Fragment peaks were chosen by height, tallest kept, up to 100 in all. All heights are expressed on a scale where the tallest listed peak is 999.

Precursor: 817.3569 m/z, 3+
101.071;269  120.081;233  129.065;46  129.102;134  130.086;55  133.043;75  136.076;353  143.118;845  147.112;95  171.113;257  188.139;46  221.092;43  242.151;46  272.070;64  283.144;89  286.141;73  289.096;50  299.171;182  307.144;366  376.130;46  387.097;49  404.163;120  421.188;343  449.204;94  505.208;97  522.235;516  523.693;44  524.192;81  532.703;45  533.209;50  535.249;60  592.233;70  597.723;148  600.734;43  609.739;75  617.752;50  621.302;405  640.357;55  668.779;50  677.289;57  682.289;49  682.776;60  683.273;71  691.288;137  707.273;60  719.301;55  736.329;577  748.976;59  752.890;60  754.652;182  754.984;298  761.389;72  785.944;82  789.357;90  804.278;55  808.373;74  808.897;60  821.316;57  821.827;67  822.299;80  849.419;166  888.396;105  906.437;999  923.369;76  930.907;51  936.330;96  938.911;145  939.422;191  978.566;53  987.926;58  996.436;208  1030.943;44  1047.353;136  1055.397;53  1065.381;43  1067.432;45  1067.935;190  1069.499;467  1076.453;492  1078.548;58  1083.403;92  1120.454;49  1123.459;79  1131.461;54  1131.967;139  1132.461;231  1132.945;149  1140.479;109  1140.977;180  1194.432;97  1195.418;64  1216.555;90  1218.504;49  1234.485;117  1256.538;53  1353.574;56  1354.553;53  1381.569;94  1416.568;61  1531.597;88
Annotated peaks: y1 147.112 | y2 307.144 | y3 421.188 | y4 522.235 | y5 621.302 | y6 736.329 | y7 849.419 | y8 906.437 | y9 1069.499 | y9^2+ 535.249 | y10 1216.555 | y13^2+ 808.373 | y14^2+ 888.396 | y15^2+ 938.911 | y16^2+ 996.436 | y17^2+ 1076.453 | y18^2+ 1140.479 | b2 171.113 | b3 299.171 | b9 1120.454 | b10 1234.485 | b10^2+ 617.752 | b11 1381.569 | b11^2+ 691.288 | y1-H2O 129.102 | y1-NH3 130.086 | y3-NH3 404.163 | y4-NH3 505.208 | y6-NH3 719.301 | y16-NH3^2+ 987.926 | y17-H2O^2+ 1067.432 | y17-NH3^2+ 1067.935 | y18-H2O^2+ 1131.461 | y18-NH3^2+ 1131.967 | b11-H2O^2+ 682.289 | b11-NH3^2+ 682.776 | a2 143.118 | a11 1353.574 | YG internal 221.092 | LQ internal 242.151 | GLD internal 286.141 | QC(cam) internal 289.096 | TNC(cam) internal 376.130 | YGLD internal 449.204 | Imm-Q 101.071 | Imm-F 120.081 | Imm-C(cam) 133.043 | Imm-Y 136.076 | b11-NH3^2+ isotope 683.273 | y18-NH3^2+ isotope 1132.461 | y18^2+ isotope 1140.977
Interpretation: GLQC(cam)DTC(cam)RENFYGLDVTNC(cam)K
Certainty: 99%
Mods: carbamidomethylation on C4, carbamidomethylation on C7 and carbamidomethylation on C19 | Elemental formula: C100H156N30O36S3 | Intensity explained: 72% | Order taken from the database: G1-L2, R8-E9

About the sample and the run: Sample conditions: run type: standard. Fragmentation was carried out by HCD. Origin: chemical peptide synthesis.